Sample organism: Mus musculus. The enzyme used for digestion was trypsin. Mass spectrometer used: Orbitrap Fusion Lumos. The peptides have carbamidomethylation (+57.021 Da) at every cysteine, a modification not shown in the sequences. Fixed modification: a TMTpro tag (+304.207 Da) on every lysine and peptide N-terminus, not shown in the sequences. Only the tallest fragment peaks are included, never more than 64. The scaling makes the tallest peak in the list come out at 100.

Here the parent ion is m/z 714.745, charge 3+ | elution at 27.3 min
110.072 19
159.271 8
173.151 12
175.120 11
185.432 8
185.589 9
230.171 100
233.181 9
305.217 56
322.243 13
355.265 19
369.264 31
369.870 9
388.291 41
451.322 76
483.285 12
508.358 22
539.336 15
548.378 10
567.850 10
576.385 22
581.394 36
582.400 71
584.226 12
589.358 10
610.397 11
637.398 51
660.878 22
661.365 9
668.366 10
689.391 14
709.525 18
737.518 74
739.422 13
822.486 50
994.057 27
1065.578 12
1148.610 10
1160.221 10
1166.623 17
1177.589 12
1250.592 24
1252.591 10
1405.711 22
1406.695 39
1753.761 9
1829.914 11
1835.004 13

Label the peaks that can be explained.
| m/z | ion |
|---|---|
| 451.322 | y1 |
| 637.398 | y2 |
| 822.486 | y4 |
| 1065.578 | y7 |
| 1405.711 | y10 |
| 737.518 | b1 |
| 369.264 | b1++ |
| 539.336 | b4++ |
| 567.850 | b5++ |
| 660.878 | b7++ |
| 689.391 | b8++ |
| 1177.589 | y8-NH3 |
| 709.525 | a1 |
| 305.217 | intact tag |

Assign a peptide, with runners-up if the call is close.
KPNEGADGQWK, 0.99

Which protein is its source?
SERPINE1 mRNA-binding protein 1 (Serbp1, Q9CY58), residues 309 to 319.

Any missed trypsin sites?
There are none.

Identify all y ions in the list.
y1, y2, y4, y7 and y10.

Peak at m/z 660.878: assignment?
Ion b7++ is the peak at m/z 660.878: the first 7 residues (KPNEGAD), charge 2+.